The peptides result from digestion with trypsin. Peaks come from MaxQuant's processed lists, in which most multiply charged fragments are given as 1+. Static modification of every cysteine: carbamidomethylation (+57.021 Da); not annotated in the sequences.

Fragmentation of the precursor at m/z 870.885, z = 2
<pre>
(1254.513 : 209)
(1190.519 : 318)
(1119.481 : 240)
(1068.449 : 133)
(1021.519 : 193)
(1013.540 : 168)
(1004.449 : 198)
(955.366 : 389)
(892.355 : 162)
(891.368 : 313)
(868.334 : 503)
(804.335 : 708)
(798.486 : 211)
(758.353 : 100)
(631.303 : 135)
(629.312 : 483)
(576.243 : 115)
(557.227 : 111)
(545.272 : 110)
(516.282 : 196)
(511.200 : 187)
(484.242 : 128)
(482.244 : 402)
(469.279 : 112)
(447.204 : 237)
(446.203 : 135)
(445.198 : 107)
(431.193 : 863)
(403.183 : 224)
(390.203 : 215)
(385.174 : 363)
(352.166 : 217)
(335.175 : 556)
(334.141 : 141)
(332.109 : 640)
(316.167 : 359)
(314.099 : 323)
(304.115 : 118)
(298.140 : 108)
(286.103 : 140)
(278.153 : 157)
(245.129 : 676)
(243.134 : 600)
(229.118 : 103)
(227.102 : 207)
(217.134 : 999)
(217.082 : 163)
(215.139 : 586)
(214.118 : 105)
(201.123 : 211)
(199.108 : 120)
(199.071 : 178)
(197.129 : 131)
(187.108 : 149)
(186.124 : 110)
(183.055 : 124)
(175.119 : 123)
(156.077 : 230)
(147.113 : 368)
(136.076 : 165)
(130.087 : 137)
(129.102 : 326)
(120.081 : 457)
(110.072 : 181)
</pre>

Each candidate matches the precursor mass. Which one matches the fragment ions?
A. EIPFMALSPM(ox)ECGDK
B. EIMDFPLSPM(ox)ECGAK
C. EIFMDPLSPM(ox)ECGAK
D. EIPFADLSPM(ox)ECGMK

Option D, EIPFADLSPM(ox)ECGMK. The b and y ions that match come to 3 for A, 2 for B, 3 for C and 8 for D.

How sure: 85%
Also possible: EIPFADLSPMECGM(ox)K (confidence 10%)
Peak assignments for the leading candidate:
immonium F: 120.081
y1-H2O: 129.102
y1-NH3: 130.087
y1: 147.113
a2: 215.139
b2: 243.134
y2: 278.153
int PFA: 316.167
int FAD: 334.141
y3: 335.175
int PFAD: 431.193
int PFADLS: 631.303
y7-CH4SO: 804.335
y7: 868.334
y8-CH4SO: 891.368
y8: 955.366
y9-CH4SO: 1004.449
y9: 1068.449
y10-CH4SO: 1119.481
y11-CH4SO: 1190.519
y11: 1254.513